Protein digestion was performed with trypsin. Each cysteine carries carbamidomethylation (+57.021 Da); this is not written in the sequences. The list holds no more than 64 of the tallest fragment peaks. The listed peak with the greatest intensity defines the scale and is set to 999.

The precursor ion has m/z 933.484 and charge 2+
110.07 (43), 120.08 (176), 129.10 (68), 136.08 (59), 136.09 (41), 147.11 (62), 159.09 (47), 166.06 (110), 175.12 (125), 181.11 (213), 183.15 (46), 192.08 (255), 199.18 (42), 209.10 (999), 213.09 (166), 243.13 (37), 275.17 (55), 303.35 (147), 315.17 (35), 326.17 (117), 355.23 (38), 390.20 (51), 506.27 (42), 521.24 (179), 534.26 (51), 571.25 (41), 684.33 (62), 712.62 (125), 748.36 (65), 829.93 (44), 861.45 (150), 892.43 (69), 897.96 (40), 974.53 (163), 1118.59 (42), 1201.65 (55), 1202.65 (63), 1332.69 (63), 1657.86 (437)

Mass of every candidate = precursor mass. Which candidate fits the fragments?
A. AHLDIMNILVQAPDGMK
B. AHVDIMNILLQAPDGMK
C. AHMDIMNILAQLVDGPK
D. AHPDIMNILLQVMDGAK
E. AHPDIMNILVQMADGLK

D; AHPDIMNILLQVMDGAK.

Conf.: near certain
Fragment annotation: [(147.11, "y1 +K"), (275.17, "y3 +GA"), (390.20, "y4 +D"), (521.24, "y5 +M"), (748.36, "y7 +QV"), (861.45, "y8 +L"), (974.53, "y9 +L"), (1201.65, "y11 +NI"), (1332.69, "y12 +M"), (1657.86, "y15 +PDI"), (897.96, "y16^2 +H"), (209.10, "b2 +AH"), (534.26, "b5 +PDI"), (892.43, "b8 +MNI"), (1118.59, "b10 +LL"), (129.10, "y1-18"), (181.11, "a2"), (506.27, "a5"), (213.09, "int. PD"), (326.17, "int. PDI"), (355.23, "int. LLQ"), (571.25, "int. PDIMN"), (684.33, "int. PDIMNI"), (110.07, "H immonium"), (1202.65, "y11 13C")]